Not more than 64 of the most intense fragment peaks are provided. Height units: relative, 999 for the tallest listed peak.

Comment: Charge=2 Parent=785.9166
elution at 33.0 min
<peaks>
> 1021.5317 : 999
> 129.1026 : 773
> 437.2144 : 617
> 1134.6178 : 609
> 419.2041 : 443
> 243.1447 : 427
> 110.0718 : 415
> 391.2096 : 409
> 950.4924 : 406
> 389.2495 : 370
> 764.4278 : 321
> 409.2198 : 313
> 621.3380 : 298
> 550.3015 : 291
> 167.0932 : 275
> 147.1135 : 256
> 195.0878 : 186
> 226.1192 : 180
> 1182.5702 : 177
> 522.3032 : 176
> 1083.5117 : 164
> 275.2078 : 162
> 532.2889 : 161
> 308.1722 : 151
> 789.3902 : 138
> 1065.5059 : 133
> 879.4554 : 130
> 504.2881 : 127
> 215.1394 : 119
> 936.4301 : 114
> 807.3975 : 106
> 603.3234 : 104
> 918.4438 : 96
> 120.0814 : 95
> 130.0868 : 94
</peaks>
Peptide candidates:
  ELGHLAADEFVNKK: almost certain
Mods: none
Chemical formula: C70H111N19O22
Monoisotopic mass: 1569.8151 Da
Explained intensity: 93%
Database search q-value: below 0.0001
Measured neutral mass: 1569.819 Da
Explained peaks: y1 at 147.1135; y2 at 275.2078; y3 at 389.2495; y6 at 764.4278; y7 at 879.4554; y8 at 950.4924; y9 at 1021.5317; y10 at 1134.6178; b4 at 437.2144; b5 at 550.3015; b6 at 621.3380; b8 at 807.3975; b9 at 936.4301; b10 at 1083.5117; b11 at 1182.5702; y1-H2O at 129.1026; y1-NH3 at 130.0868; b4-H2O at 419.2041; b5-H2O at 532.2889; b6-H2O at 603.3234; b8-H2O at 789.3902; b9-H2O at 918.4438; b10-H2O at 1065.5059; a2 at 215.1394; a4 at 409.2198; a5 at 522.3032; int GH-CO at 167.0932; int GH at 195.0878; int NK at 243.1447; int LGH at 308.1722; Imm-H at 110.0718; Imm-F at 120.0814

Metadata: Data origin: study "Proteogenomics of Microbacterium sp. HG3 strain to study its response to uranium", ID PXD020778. Sample organism: Microbacterium sp. Conditions of this sample: strain: HG3. Proteins were digested with trypsin. Analysis was carried out on Q Exactive HF.